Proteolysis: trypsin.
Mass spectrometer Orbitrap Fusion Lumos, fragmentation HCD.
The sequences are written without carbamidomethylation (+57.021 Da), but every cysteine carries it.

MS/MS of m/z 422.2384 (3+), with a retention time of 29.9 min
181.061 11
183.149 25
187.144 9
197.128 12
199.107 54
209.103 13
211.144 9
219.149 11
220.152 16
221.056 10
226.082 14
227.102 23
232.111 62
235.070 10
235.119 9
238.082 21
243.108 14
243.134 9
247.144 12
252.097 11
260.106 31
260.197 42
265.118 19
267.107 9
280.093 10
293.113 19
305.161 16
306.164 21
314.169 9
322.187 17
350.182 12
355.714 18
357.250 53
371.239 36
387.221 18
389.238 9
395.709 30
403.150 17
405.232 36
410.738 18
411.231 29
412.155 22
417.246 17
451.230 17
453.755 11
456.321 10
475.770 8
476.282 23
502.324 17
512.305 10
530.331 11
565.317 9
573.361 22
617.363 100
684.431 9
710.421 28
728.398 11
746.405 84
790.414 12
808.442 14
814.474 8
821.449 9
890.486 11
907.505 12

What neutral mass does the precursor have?
1263.693 Da, the result of (m/z minus 1.00728) times 3.

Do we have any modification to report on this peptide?
Nope.

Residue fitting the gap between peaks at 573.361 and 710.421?
The step is 137.060; histidine (H) has residue mass 137.059 and matches it.

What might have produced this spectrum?
NQALQHAIELK 99%

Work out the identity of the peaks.
| m/z | ion |
|---|---|
| 260.197 | y2 |
| 389.238 | y3 |
| 502.324 | y4 |
| 573.361 | y5 |
| 710.421 | y6 |
| 355.714 | y6++ |
| 476.282 | y8++ |
| 243.108 | b2 |
| 821.449 | y7-NH3 |
| 410.738 | y7-H2O++ |
| 411.231 | y7-NH3++ |
| 226.082 | b2-NH3 |

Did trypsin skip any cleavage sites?
Zero.